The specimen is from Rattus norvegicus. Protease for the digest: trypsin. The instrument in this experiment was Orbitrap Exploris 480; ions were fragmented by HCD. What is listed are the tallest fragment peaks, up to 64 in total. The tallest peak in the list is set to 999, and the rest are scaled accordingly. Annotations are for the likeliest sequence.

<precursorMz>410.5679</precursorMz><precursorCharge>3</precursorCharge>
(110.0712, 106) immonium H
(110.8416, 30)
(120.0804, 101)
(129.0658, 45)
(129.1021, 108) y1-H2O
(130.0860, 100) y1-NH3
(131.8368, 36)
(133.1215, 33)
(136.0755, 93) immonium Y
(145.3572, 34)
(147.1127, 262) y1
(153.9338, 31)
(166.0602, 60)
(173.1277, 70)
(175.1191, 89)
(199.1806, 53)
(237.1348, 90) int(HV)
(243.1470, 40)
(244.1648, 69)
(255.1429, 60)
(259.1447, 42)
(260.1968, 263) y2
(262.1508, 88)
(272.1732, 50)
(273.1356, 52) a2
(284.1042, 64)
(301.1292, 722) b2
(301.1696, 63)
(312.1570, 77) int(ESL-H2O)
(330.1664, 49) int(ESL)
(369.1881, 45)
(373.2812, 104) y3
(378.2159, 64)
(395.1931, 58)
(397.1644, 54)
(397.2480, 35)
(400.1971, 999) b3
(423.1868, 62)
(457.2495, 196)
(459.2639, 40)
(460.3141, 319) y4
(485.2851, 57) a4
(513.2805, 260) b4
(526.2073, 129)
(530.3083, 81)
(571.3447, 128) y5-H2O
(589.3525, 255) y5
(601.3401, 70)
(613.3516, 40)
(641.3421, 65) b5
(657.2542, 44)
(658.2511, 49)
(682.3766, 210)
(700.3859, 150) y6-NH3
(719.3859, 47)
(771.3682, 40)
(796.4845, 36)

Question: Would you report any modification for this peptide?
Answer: No modification to report.

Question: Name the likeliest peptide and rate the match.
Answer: YHVLQESLIK (very strong)

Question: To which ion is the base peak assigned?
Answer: The peak at m/z 400.1971 is b3: the first 3 residues (YHV), charge 1+.

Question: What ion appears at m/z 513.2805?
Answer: That's b4 at m/z 513.2805, in other words the first 4 residues (YHVL), charge 1+.